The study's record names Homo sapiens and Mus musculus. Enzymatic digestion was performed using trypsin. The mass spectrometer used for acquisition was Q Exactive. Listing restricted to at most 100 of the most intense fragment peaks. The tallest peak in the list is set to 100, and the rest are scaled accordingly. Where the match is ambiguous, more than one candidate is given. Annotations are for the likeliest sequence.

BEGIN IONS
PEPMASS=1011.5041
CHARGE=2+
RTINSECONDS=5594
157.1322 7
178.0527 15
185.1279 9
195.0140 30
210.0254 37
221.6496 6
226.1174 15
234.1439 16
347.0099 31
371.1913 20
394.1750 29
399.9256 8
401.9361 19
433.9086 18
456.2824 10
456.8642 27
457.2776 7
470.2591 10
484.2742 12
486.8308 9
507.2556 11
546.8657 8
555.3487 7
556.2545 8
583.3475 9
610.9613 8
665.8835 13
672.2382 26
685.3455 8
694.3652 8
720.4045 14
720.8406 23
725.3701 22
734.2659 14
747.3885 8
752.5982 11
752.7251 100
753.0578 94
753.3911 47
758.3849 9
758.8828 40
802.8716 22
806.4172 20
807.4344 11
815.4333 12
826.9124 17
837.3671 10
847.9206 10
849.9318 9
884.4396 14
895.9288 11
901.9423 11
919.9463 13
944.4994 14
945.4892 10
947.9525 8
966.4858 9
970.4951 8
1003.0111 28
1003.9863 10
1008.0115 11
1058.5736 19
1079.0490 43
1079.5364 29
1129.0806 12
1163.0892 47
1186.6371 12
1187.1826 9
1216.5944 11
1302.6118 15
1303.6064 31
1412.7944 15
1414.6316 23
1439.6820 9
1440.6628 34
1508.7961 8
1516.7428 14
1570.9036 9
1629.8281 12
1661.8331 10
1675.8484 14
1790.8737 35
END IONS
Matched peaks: 234.1439 = y2 +SK; 394.1750 = y3 +C[Carbamidomethyl]; 507.2556 = y4 +L; 837.3671 = y7 +SNE; 1302.6118 = y11; 1439.6820 = y12 +H; 185.1279 = b2 +AL; 371.1913 = b4 +AD; 484.2742 = b5 +L; 583.3475 = b6 +V; 720.4045 = b7 +H; 807.4344 = b8 +S; 944.4994 = b9 +H; 758.3849 = b14++; 685.3455 = b13-NH3++; 806.4172 = b15-NH3++; 157.1322 = a2; 456.2824 = a5; 555.3487 = a6; 1003.0111 = p-NH3++
Putative IDs: {"ALADLVHSHIQSNELC[Carbamidomethyl]SK": "confident"}
Mods: carbamidomethylation on C16
Mass error: -3.2 ppm
Share of listed intensity explained: 18%
Organism: Homo sapiens
Observed mass: 2020.994 Da
Order not fixed by the main ion series: A1-L2, A3-D4, I10-Q11, S12-E14, S17-K18